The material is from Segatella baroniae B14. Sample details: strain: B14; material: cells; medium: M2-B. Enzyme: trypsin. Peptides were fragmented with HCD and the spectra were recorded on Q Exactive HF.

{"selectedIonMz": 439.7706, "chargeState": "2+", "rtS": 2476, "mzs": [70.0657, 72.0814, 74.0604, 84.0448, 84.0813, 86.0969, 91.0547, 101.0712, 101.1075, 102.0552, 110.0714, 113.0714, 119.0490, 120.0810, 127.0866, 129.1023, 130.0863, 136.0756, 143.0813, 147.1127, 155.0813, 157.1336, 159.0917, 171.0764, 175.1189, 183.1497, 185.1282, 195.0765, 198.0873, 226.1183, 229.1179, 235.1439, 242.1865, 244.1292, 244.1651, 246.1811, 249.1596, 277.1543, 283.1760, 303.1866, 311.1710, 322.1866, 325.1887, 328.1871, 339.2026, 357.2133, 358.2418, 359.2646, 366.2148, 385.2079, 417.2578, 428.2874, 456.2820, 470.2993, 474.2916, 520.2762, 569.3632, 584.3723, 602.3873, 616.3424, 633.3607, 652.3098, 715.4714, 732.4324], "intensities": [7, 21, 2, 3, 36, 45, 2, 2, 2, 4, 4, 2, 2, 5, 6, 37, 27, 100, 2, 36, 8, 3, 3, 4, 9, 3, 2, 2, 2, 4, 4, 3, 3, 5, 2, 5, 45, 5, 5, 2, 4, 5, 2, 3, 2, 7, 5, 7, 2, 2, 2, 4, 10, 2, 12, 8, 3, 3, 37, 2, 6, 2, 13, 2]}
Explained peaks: y(1) at 147.1127, y(2) at 246.1811, y(3) at 359.2646, y(4) at 474.2916, y(5) at 602.3873, y(6) at 715.4714, y(6)²⁺ at 358.2418, b(2) at 277.1543, b(4) at 520.2762, b(5) at 633.3607, b(6) at 732.4324, y(1)-H2O at 129.1023, y(1)-NH3 at 130.0863, y(4)-H2O at 456.2820, y(5)-H2O at 584.3723, a(2) at 249.1596, internal DL at 229.1179, internal LK at 242.1865, internal KD at 244.1292, internal DLV at 328.1871, internal LKD at 357.2133, internal LKDL at 470.2993, immonium V at 72.0814, immonium K-NH3 at 84.0813, immonium L/I at 86.0969, immonium K at 101.1075, immonium Y at 136.0756
Suggested sequence: YLKDLVK - confident, 99%
Modifications: none
Calculated monoisotopic mass: 877.5273 Da
Mass error: -0.7 ppm
Explained intensity: 80%
Bonds covered: 6 of 6
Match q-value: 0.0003
Protein's organism: Segatella baroniae